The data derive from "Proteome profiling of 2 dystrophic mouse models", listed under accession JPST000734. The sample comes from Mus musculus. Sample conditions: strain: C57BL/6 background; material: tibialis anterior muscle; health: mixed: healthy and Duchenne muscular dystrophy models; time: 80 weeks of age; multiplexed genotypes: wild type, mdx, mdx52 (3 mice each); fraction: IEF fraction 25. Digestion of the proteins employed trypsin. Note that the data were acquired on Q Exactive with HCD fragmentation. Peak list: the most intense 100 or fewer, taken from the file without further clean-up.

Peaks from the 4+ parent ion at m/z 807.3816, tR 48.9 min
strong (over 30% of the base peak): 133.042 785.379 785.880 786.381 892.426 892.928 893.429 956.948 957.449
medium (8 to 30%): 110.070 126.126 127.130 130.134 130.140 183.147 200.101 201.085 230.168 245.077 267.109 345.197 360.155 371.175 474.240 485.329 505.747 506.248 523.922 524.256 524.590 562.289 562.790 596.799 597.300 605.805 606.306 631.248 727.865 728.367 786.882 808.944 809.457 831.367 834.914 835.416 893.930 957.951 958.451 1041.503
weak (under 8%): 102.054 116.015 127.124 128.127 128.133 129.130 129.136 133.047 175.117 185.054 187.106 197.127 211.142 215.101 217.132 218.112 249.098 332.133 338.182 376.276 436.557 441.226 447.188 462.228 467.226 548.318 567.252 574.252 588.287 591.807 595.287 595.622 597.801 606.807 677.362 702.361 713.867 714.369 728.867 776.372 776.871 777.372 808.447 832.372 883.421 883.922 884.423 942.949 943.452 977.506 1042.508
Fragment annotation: 102.054 [imm(E)], 110.070 [imm(H)], 126.126 [tag reporter], 127.124 [tag reporter], 127.130 [tag reporter], 128.127 [tag reporter], 128.133 [tag reporter], 129.130 [tag reporter], 129.136 [tag reporter], 130.134 [tag reporter], 130.140 [tag reporter], 133.042 [imm(C(cam))], 183.147 [internal-PI-CO], 187.106 [internal-DV-CO], 200.101 [y2-H2O], 201.085 [y2-NH3], 211.142 [internal-PI], 215.101 [internal-DV], 218.112 [y2], 230.168 [cleaved tag], 245.077 [internal-DE], 249.098 [internal-HE-H2O], 267.109 [internal-HE], 338.182 [internal-SLH], 345.197 [b1], 360.155 [internal-PFD], 371.175 [internal-IC(cam)P], 436.557 [b10(3+)], 441.226 [b6(2+)], 447.188 [internal-SPFD], 467.226 [internal-HEIS], 474.240 [b2], 505.747 [b7(2+)], 506.248 [b7(2+) isotope], 523.922 [b12(3+)], 524.256 [b12(3+) isotope], 524.590 [b12(3+) 2nd isotope], 548.318 [internal-PISLH], 562.289 [b8(2+)], 562.790 [b8(2+) isotope], 567.252 [y5-CH4SO], 574.252 [internal-PFDVD], 588.287 [b4], 595.287 [b14(3+)], 595.622 [b14(3+) isotope], 596.799 [b9-H2O(2+)], 597.300 [b9-H2O(2+) isotope], 597.801 [b9-H2O(2+) 2nd isotope], 605.805 [b9(2+)], 606.306 [b9(2+) isotope], 606.807 [b9(2+) 2nd isotope], 631.248 [y5], 677.362 [internal-PISLHE], 727.865 [b11(2+)], 728.367 [b11(2+) isotope], 728.867 [b11(2+) 2nd isotope], 776.372 [b12-H2O(2+)], 776.871 [b12-H2O(2+) isotope], 777.372 [b12-H2O(2+) 2nd isotope], 785.379 [b12(2+)], 785.880 [b12(2+) isotope], 786.381 [b12(2+) 2nd isotope], 786.882 [b12(2+) 3rd isotope], 831.367 [y7], 832.372 [y7 isotope], 834.914 [b13(2+)], 835.416 [b13(2+) isotope], 883.421 [b14-H2O(2+)], 883.922 [b14-H2O(2+) isotope], 884.423 [b14-H2O(2+) 2nd isotope], 892.426 [b14(2+)], 892.928 [b14(2+) isotope], 893.429 [b14(2+) 2nd isotope], 893.930 [b14(2+) 3rd isotope], 956.948 [b15(2+)], 957.449 [b15(2+) isotope], 957.951 [b15(2+) 2nd isotope], 958.451 [b15(2+) 3rd isotope], 977.506 [y9-CH4SO], 1041.503 [y9], 1042.508 [y9 isotope]
Call: (tmt)-DEGGRHEISPFDVDEIC(cam)PISLHEM(ox)QA, probability 85% / (tmt)-DEGGRHEISPFDVDEIC(cam)PISLH(ox)EMQA, probability 15%
The site of the modification is ambiguous.
Modifications: a TMT 6/10/11-plex tag on the N-terminus, carbamidomethylation on C17 and oxidation on M24 | Monoisotopic mass: 3225.4910 Da | Precursor error: +2.0 ppm | Intensity explained: 90% | Cleavages seen: 17 of 25 | Protein: AMP deaminase 1 (Ampd1, Q3V1D3) | Organism: Mus musculus | Measured neutral mass: 3225.497 Da | Residues the ladder does not order: R5-H6, I16-C17, P18-I19, S20-L21, H22-M24, Q25-A26